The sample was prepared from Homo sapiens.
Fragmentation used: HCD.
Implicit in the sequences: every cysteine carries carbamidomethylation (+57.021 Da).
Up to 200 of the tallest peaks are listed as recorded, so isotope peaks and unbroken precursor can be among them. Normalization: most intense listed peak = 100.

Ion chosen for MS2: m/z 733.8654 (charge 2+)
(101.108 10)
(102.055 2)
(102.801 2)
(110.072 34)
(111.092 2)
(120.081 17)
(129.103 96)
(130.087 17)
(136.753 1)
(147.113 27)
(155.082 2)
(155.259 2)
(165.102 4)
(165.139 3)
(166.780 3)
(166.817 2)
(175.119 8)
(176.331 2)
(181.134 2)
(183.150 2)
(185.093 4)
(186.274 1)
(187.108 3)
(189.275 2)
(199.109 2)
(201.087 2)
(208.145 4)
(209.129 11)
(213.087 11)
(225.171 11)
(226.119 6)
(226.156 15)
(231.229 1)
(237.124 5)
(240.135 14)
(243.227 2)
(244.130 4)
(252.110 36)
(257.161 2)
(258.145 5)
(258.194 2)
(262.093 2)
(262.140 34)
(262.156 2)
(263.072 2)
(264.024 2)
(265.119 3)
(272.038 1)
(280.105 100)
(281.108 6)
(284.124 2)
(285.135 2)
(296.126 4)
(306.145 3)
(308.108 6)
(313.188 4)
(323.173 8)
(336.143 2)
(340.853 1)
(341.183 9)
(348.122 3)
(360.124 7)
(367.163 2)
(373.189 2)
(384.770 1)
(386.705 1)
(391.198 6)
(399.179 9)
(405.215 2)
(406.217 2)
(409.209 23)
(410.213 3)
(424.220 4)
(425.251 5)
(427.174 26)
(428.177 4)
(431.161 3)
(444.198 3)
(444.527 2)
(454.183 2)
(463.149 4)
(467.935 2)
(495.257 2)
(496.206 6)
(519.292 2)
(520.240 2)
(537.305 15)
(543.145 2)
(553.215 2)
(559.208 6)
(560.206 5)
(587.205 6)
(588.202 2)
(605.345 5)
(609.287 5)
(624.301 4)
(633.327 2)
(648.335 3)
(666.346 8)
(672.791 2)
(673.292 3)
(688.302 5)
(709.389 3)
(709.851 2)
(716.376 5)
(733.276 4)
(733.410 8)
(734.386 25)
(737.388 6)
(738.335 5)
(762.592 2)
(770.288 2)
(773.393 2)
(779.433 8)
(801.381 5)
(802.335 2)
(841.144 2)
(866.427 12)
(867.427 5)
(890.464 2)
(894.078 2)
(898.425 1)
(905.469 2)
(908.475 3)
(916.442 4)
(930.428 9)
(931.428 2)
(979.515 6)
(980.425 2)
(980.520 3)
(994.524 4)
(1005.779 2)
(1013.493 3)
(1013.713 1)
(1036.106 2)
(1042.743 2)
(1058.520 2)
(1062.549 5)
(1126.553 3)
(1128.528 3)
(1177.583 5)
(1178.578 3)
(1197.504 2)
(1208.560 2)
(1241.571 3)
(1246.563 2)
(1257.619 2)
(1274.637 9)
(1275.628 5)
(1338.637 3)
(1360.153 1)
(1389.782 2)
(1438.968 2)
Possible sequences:
1. KPDM[Oxidation]AEIEKFDK (prob. 99%)
Formula: C64H103N15O22S; Calculated mass: 1465.7123 Da; Precursor error: +2.7 ppm; Intensity explained: 48%; Precursor neutral mass: 1465.716 Da; Residues whose order the peaks leave open: none
Marked peaks: [(101.108, "a1"), (102.055, "Imm-E"), (120.081, "Imm-F"), (129.103, "y1-18"), (130.087, "y1-17"), (147.113, "y1"), (208.145, "b2-18"), (209.129, "b2-17"), (226.156, "b2"), (244.130, "y2-18"), (262.140, "y2"), (313.188, "a3"), (323.173, "b3-18"), (336.143, "b6-17^2"), (341.183, "b3"), (348.122, "int(M[Oxidation]AE)"), (360.124, "int(PDM[Oxidation])"), (391.198, "y3-18"), (405.215, "int(EKF)"), (409.209, "y3"), (410.213, "y3 M+1"), (424.220, "b4-64"), (431.161, "int(PDM[Oxidation]A)"), (463.149, "int(DM[Oxidation]AE)"), (495.257, "b5-64"), (519.292, "y4-18"), (520.240, "int(EKFD)"), (537.305, "y4"), (560.206, "int(PDM[Oxidation]AE)"), (624.301, "b6-64"), (648.335, "y5-18"), (666.346, "y5"), (673.292, "int(PDM[Oxidation]AEI)"), (688.302, "b6"), (737.388, "b7-64"), (773.393, "a7"), (779.433, "y6"), (801.381, "b7"), (866.427, "b8-64"), (867.427, "b8-64 M+1"), (890.464, "y7-18"), (908.475, "y7"), (930.428, "b8"), (931.428, "b8 M+1"), (979.515, "y8"), (980.520, "y8 M+1"), (994.524, "b9-64"), (1058.520, "b9"), (1062.549, "y9-64"), (1126.553, "y9"), (1177.583, "y10-64"), (1178.578, "y10-64 M+1"), (1241.571, "y10"), (1274.637, "y11-64"), (1338.637, "y11")]